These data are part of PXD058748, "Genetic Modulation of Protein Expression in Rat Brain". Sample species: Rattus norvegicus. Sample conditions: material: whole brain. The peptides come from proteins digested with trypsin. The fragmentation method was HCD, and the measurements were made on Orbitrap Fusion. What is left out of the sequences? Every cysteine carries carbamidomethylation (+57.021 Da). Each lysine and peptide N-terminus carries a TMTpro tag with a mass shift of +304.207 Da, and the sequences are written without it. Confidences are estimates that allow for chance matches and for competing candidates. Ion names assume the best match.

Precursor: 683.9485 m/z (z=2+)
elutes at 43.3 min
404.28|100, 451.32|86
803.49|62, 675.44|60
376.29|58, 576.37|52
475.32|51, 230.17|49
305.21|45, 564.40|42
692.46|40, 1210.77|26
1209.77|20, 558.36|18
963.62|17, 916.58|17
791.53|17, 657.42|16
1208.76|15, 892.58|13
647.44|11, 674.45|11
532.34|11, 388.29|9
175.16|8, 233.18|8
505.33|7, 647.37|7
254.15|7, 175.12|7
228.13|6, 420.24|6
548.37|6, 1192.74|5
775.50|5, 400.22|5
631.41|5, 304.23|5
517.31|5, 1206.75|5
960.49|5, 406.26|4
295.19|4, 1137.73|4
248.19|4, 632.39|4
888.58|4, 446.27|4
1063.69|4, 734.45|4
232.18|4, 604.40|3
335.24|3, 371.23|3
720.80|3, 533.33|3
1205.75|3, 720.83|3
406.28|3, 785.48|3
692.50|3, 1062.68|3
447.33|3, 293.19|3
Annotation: y1 (451.32) | y2 (564.40) | y3 (692.46) | y4 (791.53) | y5 (892.58) | y6 (963.62) | b1 (404.28) | b2 (475.32) | b3 (576.37) | b4 (675.44) | b5 (803.49) | b6 (916.58) | y3-H2O (674.45) | b3-H2O (558.36) | b4-H2O (657.42) | b5-H2O (785.48) | a1 (376.29) | a2 (447.33) | a3 (548.37) | a4 (647.44) | a5 (775.50) | a6 (888.58) | int. VQ (228.13) | int. ATVQ (400.22) | whole tag (305.21)
Leading candidate: VATVQIK (firm)
Molecular formula: C50[13C]14H113N11[15N]4O16
Monoisotopic mass: 1365.8841 Da
Error: -1.2 ppm
Backbone bonds with an ion: 6 of 6
Source protein: Microtubule-associated protein 4 (Map4, Q5M7W5)
Location: 559-565
Organism: Rattus norvegicus
Neutral mass: 1365.882 Da